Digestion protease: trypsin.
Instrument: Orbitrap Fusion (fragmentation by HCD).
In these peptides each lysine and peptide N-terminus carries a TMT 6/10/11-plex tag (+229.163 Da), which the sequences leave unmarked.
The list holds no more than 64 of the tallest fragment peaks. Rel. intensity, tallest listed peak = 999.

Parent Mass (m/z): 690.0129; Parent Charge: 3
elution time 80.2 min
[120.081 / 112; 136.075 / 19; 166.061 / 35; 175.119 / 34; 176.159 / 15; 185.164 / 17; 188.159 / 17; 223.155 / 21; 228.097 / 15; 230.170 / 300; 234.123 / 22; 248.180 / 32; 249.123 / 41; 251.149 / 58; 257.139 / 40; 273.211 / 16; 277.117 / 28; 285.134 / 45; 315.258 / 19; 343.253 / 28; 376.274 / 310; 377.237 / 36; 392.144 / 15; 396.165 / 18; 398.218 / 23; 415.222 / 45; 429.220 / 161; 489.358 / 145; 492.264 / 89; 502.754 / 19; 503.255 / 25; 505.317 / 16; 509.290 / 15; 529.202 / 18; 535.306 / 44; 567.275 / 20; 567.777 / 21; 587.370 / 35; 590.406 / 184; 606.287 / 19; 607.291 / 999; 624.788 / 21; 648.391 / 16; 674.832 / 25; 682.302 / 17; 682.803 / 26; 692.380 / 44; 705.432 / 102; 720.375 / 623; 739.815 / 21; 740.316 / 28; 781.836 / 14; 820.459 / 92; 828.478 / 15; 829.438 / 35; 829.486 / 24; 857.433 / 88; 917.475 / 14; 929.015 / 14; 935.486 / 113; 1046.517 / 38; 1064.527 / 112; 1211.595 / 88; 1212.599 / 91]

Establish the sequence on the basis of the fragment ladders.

Neutral mass 2067.017 Da (precursor m/z 690.0129, 3+).

The y-ion series, read from the C-terminus, with a start of 19.018 (water plus a proton):
y1 376.274: +357.256 = K(+229.16)
y2 489.358: +113.084 = L/I
y3 590.406: +101.048 = T
y4 705.432: +115.026 = D
y5 820.459: +115.027 = D
y6 935.486: +115.027 = D
y7 1064.527: +129.041 = E
y8 1211.595: +147.068 = F
What is left from the last y ion to MH+: 856.43 = a gap, left open

b ladder as read from the N-terminus, with a proton (1.007) as the base:
b1 377.237: +376.230 = F with the terminal +229.16
b2 492.264: +115.027 = D
b3 607.291: +115.027 = D
b4 720.375: +113.084 = L/I
b5 857.433: +137.058 = H

The peptide assignment is FDDIHFEDDDTLK, for which the calculated mass is 2067.020 Da. The mass differences alone cannot distinguish L from I.

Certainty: 0.99
Assigned peaks: imm(F) 120.081, int. IH-CO 223.155, tag ion 230.170, int. FE-CO 249.123, int. IH 251.149, int. HF-CO 257.139, int. FE 277.117, int. HF 285.134, y(1) 376.274, b(1) 377.237, int. FED 392.144, int. IHF 398.218, b(5)++ 429.220, y(2) 489.358, b(2) 492.264, b(6)++ 502.754, int. HFED 529.202, b(7)++ 567.275, b(7)++ isotope 567.777, y(3) 590.406, b(3) 607.291, b(8)++ 624.788, y(9)++ 674.832, b(9)++ 682.302, b(9)++ isotope 682.803, a(4) 692.380, y(4) 705.432, b(4) 720.375, b(10)++ 739.815, b(10)++ isotope 740.316, y(5) 820.459, a(5) 829.438, b(5) 857.433, y(6)-H2O 917.475, y(6) 935.486, y(7)-H2O 1046.517, y(7) 1064.527, y(8) 1211.595, y(8) isotope 1212.599